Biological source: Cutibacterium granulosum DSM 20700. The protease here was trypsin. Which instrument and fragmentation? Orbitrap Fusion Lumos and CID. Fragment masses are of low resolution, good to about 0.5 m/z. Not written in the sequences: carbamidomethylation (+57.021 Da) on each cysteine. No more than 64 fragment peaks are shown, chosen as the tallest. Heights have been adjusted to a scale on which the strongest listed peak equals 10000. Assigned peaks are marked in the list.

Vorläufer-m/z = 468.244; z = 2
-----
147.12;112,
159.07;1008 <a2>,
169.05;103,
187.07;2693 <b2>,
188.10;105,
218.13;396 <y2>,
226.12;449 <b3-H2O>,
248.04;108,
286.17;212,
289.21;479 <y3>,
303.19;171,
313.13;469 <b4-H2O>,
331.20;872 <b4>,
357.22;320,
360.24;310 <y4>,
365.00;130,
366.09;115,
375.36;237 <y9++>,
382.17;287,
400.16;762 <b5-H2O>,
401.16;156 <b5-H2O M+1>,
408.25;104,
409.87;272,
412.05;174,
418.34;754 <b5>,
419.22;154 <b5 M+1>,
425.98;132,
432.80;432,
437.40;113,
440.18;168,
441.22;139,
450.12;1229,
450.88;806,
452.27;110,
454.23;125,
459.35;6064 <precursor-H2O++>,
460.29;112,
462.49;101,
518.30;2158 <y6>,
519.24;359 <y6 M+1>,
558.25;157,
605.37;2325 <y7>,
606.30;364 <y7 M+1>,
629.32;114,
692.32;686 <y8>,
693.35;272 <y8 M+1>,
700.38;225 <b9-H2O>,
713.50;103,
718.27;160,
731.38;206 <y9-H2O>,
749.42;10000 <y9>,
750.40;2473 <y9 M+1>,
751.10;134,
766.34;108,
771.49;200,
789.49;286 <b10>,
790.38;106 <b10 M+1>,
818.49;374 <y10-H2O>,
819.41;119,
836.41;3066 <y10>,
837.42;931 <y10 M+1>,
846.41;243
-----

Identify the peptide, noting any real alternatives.
VSGSSGTAAAK
Chance of being right: 99%